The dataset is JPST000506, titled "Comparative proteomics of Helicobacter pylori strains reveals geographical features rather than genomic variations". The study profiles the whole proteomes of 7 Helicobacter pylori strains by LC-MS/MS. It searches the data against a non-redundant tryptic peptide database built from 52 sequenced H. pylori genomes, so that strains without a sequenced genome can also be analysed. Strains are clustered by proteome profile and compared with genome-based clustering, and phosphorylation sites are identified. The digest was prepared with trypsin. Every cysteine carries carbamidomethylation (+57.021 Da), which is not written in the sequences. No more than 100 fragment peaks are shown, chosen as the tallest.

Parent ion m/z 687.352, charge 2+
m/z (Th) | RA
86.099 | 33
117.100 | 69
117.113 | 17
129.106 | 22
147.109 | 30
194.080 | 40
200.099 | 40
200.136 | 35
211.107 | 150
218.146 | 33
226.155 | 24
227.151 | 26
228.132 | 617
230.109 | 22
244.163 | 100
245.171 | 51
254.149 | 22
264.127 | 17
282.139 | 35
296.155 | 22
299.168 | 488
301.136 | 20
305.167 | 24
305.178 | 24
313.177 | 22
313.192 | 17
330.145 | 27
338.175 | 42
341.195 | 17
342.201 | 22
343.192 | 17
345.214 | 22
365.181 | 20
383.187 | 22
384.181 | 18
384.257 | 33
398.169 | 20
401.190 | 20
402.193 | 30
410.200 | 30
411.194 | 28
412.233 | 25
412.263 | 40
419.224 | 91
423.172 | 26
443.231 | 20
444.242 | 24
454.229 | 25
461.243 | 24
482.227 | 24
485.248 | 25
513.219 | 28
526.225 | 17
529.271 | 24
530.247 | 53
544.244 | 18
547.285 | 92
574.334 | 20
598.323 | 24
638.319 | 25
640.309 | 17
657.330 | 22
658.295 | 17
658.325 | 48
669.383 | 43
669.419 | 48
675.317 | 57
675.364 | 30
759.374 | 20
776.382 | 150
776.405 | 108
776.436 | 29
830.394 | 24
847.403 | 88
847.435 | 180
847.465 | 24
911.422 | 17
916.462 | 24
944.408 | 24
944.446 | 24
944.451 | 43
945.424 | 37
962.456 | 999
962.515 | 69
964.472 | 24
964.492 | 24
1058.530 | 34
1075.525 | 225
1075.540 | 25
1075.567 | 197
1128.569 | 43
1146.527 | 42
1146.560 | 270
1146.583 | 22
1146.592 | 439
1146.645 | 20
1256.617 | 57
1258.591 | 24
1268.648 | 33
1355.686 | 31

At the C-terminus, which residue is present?
It is lysine (K).

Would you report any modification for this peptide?
Yes. What should be reported: deamidation on N5.

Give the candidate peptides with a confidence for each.
VQALN(deam)ATQQNSAK
Confidence: 0.99
Alternatives: none

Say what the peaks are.
962.46 [y(9)] | 228.13 [b(2)] | 299.17 [b(3)] | 847.44 [y(8)] | 211.11 [b(2)-NH3] | 776.38 [y(7)] | 547.29 [y(5)] | 419.22 [y(4)] | 1256.62 [y(12)-H2O] | 530.25 [y(5)-NH3] | 658.33 [y(6)-NH3] | 1128.57 [y(11)-H2O] | 338.18 [y(6)^2] | 412.26 [b(4)] | 945.42 [y(9)-NH3] | 200.14 [a(2)] | 1058.53 [y(10)-NH3] | 86.10 [imm(L/I)] | 218.15 [y(2)] | 402.19 [y(4)-NH3] | 1075.54 [y(10)] | 830.39 [y(8)-NH3] | 305.18 [y(3)] | 944.45 [y(9)-H2O] | 529.27 [y(5)-H2O] | 598.32 [b(6)] | 657.33 [y(6)-H2O] | 1146.58 [y(11)] | 759.37 [y(7)-NH3]

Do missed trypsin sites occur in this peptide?
There are none.

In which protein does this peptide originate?
Disulfide isomerase/thiol-disulfide oxidase (HPATCC43504_01515, A0AAD1DFH8, Helicobacter pylori), residues 111 to 123 (not unique: other genes encoding it, 2).